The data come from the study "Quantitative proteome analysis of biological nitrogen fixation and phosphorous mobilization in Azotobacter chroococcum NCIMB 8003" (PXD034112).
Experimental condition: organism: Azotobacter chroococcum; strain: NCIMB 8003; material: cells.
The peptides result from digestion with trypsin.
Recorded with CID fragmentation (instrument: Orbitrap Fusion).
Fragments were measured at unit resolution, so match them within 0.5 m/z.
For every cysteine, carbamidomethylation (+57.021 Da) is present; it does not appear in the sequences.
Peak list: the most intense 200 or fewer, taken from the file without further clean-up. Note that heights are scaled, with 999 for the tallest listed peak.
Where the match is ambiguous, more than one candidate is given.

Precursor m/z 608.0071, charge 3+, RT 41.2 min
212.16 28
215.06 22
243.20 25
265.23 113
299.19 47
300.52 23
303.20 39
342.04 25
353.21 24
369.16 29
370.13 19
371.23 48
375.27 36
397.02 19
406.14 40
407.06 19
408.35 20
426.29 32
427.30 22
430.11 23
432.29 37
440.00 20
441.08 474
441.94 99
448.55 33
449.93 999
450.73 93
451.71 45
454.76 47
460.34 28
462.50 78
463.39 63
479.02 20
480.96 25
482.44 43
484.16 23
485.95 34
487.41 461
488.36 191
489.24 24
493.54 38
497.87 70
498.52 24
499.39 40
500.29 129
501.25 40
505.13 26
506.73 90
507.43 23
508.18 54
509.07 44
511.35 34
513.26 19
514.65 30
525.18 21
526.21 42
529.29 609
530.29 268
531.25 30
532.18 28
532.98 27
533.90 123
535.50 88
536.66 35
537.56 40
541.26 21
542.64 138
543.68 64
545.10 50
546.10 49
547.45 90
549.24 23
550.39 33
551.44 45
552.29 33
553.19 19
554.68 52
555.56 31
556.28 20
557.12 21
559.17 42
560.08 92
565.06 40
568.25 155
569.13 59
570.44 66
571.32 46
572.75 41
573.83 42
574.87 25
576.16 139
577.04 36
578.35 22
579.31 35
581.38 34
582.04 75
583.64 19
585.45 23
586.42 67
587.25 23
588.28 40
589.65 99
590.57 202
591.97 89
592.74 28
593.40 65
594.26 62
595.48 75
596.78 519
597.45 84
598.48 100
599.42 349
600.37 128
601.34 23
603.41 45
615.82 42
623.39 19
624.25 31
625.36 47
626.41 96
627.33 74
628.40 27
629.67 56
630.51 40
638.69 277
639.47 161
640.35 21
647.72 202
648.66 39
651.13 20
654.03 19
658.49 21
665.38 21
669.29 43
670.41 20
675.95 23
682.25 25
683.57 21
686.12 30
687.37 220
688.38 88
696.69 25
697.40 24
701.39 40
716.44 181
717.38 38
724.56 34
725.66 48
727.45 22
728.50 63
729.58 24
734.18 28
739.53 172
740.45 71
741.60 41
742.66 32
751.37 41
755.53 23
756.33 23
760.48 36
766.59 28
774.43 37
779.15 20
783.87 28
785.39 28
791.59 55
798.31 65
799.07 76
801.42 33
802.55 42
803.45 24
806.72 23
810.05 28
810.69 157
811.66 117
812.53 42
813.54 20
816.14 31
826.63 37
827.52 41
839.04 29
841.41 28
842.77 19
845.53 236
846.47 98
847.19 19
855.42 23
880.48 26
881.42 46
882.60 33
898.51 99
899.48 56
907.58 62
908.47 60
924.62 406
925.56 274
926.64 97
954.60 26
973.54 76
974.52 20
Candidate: AELKAIIANPNSAPEQR
ID confidence: near certain, 99%
Modifications: none
Elemental formula: C78H132N24O26
Precursor mass error: +13.7 ppm
Bond coverage: 10 of 16
Observed mass: 1820.999 Da
Order taken from the database: A1-I6, Q16-R17
Annotated peaks:
m/z 449.93: y8++
m/z 529.29: y4+
m/z 924.62: b9+
m/z 925.56: b9+ isotope
m/z 530.29: y4+ isotope
m/z 687.37: y6+
m/z 647.72: b13++
m/z 739.53: b7+
m/z 810.69: b8+
m/z 568.25: b11++
m/z 542.64: y10++
m/z 600.37: y5+
m/z 265.23: y4++
m/z 598.48: a6+
m/z 898.51: y8+
m/z 626.41: b6+
m/z 506.73: y9++
m/z 688.38: y6+ isotope
m/z 740.45: b7+ isotope
m/z 899.48: y8+ isotope
m/z 303.20: y2+
m/z 432.29: y3+
m/z 801.42: y7+
m/z 601.34: y5+ isotope